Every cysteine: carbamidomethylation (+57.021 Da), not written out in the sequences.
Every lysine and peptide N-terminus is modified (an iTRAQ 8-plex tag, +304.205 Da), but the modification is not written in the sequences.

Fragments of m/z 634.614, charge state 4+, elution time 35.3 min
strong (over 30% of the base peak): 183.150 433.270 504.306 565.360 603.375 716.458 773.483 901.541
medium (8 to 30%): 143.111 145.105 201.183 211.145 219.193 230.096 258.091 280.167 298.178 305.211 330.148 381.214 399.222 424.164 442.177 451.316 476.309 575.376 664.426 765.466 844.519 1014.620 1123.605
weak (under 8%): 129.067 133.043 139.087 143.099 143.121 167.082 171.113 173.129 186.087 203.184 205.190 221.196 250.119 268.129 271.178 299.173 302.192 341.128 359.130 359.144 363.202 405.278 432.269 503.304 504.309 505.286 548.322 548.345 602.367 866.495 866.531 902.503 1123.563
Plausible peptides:
1) QAVLGAGLPLSTPCTTVNK, high
Modifications: only the fixed ones; Calculated mass: 2534.4352 Da; Share of listed intensity explained: 67%; Cleavages seen: 14 of 18; From protein: Acetyl-CoA acetyltransferase, mitochondrial (ACAT1, A0ABI7XE45); Protein positions: 106-124; Taxon: Felis catus; Neutral mass: 2534.427 Da
Peak identities: 451.316 (y1), 565.360 (y2), 664.426 (y3), 765.466 (y4), 866.531 (y5), 1123.605 (y7), 433.270 (b1), 504.309 (b2), 603.375 (b3), 716.458 (b4), 773.483 (b5), 844.519 (b6), 901.541 (b7), 1014.620 (b8), 405.278 (a1), 476.309 (a2), 575.376 (a3), 129.067 (internal-GA), 171.113 (internal-AV), 183.150 (internal-LP-CO), 186.087 (internal-GAG), 211.145 (internal-LP), 230.096 (internal-PC-CO), 258.091 (internal-PC), 280.167 (internal-PLS-H2O), 298.178 (internal-PLS), 299.173 (internal-LGAG), 399.222 (internal-PLST), 133.043 (imm. C(cam)), 305.211 (tag ion)

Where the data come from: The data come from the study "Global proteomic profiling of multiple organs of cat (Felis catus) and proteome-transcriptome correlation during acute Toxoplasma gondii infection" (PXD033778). Species of origin: Felis catus. Experimental condition: time: 7 days post-infection. Proteins were cut into peptides with trypsin. For these measurements the instrument was TripleTOF 5600.